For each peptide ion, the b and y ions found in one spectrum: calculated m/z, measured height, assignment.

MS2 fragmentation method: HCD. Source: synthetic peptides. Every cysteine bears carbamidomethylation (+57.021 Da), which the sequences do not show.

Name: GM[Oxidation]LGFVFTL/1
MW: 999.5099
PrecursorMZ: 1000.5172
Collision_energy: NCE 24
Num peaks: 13
205.064 3 b2
233.150 4 y2
318.148 4 b3
375.170 6 b4
380.218 5 y3
479.286 4 y4
522.238 42 b5
621.307 100 b6
626.355 4 y5
683.376 4 y6
768.375 57 b7
796.460 14 y7
869.423 33 b8

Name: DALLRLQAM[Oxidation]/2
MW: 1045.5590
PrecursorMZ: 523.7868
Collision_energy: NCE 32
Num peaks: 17
166.053 78 y1
187.071 56 b2
237.090 69 y2
300.155 34 b3
365.149 3 y3
405.745 2 b7²⁺
413.239 2 b4
430.755 9 y7²⁺
441.264 1 b8²⁺
478.233 5 y4
569.341 27 b5
634.334 55 y5
682.425 14 b6
747.418 100 y6
810.483 58 b7
860.502 40 y7
881.520 31 b8

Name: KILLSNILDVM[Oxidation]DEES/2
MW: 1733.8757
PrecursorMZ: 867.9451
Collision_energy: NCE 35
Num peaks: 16
106.050 27 y1
235.092 20 y2
242.186 18 b2
355.270 39 b3
468.354 50 b4
479.162 4 y4
505.816 18 b9²⁺
555.386 18 b5
626.197 12 y5
669.429 41 b6
782.513 86 b7
895.598 61 b8
1010.624 100 b9
1109.693 48 b10
1256.728 9 b11
1371.755 5 b12